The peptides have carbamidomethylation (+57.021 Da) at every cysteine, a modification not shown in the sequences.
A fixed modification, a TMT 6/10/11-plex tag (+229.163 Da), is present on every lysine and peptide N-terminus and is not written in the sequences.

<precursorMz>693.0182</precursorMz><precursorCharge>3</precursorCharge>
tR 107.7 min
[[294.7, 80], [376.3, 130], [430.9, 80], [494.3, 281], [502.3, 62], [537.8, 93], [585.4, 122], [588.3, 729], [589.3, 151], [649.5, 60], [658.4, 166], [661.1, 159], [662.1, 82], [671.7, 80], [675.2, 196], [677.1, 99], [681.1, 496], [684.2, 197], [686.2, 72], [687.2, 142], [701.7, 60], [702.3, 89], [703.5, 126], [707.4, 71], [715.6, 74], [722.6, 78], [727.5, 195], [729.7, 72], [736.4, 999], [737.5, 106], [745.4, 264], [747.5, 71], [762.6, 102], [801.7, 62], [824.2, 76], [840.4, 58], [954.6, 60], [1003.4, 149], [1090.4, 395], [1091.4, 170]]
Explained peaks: y1 +K = 376.3; y3 +PD = 588.3; y3++ = 294.7; y4 +S = 675.2; y7++ +PQS = 494.3; y8++ +S = 537.8; b3 +WNF = 677.1; b4 +Y = 840.4; b5 +Y = 1003.4; b6 +S = 1090.4; b8++ +PQ = 658.4; b9++ +S = 702.3; b7-H2O++ = 585.4; b10-H2O++ = 736.4; b10++ or y5-NH3 = 745.4; prec-H2O+++ = 687.2; y3 iso1 = 589.3; b6 iso1 = 1091.4
Possible identities:
1. WNFYYSPQSSPDK (near certain)
Elemental formula: C92[13C]8H139N19[15N]2O27
Matched intensity: 64%
Cleavages seen: 8 of 12
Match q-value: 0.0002
Protein: Apolipoprotein B-100 (APOB, P04114)
Residues: 4022-4034
Organism: Homo sapiens

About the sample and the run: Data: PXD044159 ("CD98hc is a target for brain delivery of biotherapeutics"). Sample species: Homo sapiens. The digest was prepared with trypsin. MS/MS on Orbitrap Fusion, fragmentation by CID. Fragment m/z values are accurate only to about 0.5.